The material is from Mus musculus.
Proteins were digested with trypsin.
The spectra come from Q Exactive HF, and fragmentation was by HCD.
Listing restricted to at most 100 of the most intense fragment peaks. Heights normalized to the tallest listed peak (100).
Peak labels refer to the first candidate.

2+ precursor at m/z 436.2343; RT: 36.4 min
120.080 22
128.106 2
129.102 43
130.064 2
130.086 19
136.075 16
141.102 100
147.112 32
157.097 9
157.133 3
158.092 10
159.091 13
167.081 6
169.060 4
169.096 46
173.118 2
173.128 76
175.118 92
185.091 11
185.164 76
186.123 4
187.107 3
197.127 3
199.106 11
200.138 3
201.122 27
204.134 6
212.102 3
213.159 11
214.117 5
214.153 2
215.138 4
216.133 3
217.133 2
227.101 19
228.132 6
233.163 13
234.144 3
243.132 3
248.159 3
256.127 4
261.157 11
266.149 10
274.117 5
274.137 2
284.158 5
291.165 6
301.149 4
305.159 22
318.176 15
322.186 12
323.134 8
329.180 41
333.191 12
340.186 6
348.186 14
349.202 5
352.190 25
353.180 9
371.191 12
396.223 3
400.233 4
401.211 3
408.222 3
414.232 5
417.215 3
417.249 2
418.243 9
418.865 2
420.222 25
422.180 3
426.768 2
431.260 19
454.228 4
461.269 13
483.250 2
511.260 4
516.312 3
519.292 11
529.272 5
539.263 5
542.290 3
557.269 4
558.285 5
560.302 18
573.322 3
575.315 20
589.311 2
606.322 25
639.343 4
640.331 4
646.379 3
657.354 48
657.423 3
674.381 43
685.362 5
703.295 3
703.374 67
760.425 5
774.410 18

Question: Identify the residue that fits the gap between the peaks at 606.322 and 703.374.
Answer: They sit 97.052 apart, and that matches proline (P) (residue mass 97.053).

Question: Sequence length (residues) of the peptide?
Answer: Residues: 8.

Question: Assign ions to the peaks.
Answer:
147.112 → y1 +K
333.191 → y2 +W
420.222 → y3 +S
519.292 → y4 +V
606.322 → y5 +S
703.374 → y6 +P
352.190 → y6++
774.410 → y7 +A
169.096 → b2 +PA
266.149 → b3 +P
353.180 → b4 +S
129.102 → y1-H2O
130.086 → y1-NH3
685.362 → y6-H2O
141.102 → a2
256.127 → internal-APS
274.137 → internal-SVS
284.158 → internal-PSV
371.191 → internal-PSVS
557.269 → internal-PSVSW
159.091 → imm W

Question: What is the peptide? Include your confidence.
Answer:
#1 PAPSVSWK, probability 99%